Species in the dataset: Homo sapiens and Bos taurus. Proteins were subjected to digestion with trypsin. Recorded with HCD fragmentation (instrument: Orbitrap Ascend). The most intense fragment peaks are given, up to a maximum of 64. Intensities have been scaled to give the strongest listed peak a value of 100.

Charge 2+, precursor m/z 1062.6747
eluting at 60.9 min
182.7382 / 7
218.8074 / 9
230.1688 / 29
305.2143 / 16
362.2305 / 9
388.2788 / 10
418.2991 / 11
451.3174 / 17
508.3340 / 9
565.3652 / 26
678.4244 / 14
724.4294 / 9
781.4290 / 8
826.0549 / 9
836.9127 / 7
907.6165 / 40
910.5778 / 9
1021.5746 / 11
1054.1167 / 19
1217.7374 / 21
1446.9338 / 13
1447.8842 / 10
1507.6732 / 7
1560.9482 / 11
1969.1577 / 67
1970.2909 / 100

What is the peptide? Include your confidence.
[+304.2071]-GIK[+304.2071]PVTLELGGK[+304.2071] [high]

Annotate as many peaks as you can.
451.3174 = y1; 508.3340 = y2; 565.3652 = y3; 1217.7374 = y9; 362.2305 = b1; 907.6165 = b3; 1446.9338 = b8; 305.2143 = whole tag

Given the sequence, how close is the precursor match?
m/z (calc) = 1062.6823; error = -7.1 ppm.

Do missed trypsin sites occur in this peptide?
No.